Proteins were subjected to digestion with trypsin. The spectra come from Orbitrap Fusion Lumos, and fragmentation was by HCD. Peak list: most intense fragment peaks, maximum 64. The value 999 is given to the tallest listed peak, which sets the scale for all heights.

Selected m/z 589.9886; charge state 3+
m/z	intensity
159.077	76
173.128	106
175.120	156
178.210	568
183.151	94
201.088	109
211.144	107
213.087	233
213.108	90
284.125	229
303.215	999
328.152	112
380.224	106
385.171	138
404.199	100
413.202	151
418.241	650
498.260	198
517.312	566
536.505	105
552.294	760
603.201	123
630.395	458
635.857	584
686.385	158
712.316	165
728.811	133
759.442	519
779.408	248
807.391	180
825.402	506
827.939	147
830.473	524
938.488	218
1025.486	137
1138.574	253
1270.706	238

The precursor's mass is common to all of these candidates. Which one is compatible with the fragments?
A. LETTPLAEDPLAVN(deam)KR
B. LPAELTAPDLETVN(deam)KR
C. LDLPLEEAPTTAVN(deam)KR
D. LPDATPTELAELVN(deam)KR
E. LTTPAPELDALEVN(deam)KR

The answer is D.

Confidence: 95%
Annotation:
175.120  y1+
303.215  y2+
418.241  y3+
517.312  y4+
630.395  y5+
759.442  y6+
380.224  y6++
830.473  y7+
1270.706  y11+
635.857  y11++
686.385  y12++
779.408  y14++
827.939  y15++
552.294  y15+++
211.144  b2+
498.260  b5+
825.402  b8+
938.488  b9+
1138.574  b11+
807.391  b8-H2O+
183.151  a2+
201.088  internal AE
213.087  internal PD
284.125  internal PDA
328.152  internal PTE
385.171  internal PDAT